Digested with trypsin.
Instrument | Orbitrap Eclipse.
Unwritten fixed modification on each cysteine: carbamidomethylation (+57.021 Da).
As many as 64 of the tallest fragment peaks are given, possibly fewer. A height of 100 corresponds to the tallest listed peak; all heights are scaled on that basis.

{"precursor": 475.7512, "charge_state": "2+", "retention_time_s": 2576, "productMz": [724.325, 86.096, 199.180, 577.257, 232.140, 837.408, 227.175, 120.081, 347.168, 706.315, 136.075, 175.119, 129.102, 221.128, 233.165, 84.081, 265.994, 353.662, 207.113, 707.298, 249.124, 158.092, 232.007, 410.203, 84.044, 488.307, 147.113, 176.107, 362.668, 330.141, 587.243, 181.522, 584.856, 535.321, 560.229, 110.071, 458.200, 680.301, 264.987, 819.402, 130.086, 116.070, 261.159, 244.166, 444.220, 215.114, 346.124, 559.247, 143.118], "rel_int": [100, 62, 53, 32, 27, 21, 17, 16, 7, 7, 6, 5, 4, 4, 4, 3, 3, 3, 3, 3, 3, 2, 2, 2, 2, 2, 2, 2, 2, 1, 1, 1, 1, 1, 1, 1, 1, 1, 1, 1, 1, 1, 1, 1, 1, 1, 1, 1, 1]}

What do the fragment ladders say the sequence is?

The precursor ion at m/z 475.7512 carries charge 2+, so its neutral mass is 949.488 Da.

Starting from water plus a proton (19.018), the y series reads from the C-terminus:
y1 175.119: +156.101 = R
y2 232.140: +57.021 = G
y3 347.168: +115.028 = D
y5 577.257: +230.089 = a gap, perhaps E + T, or M + V
y6 724.325: +147.068 = F
y7 837.408: +113.083 = L/I
What is left from the last y ion to MH+: 113.09 = L/I

Sequence with mass gaps: LLF<gap 230.089>DGR. L is written for L/I.

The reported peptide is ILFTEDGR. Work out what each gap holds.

TE weighs 230.090, for the gap of 230.089.
Its calculated mass is 949.487 Da, and the precursor gives 949.488.

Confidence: 99%
Explained peaks: 84.044 is imm. E-H2O | 86.096 is imm. L/I | 120.081 is imm. F | 158.092 is y1-NH3 | 175.119 is y1 | 199.180 is a2 | 215.114 is y2-NH3 | 221.128 is int(FT-CO) | 227.175 is b2 | 232.140 is y2 | 233.165 is int(LF-CO) | 249.124 is int(FT) | 261.159 is int(LF) | 330.141 is y3-NH3 | 346.124 is int(TED) | 347.168 is y3 | 353.662 is y6-H2O(2+) | 362.668 is y6(2+) | 410.203 is y7-H2O(2+) | 458.200 is y4-H2O | 559.247 is y5-H2O | 560.229 is y5-NH3 | 577.257 is y5 | 706.315 is y6-H2O | 707.298 is y6-NH3 | 724.325 is y6 | 819.402 is y7-H2O | 837.408 is y7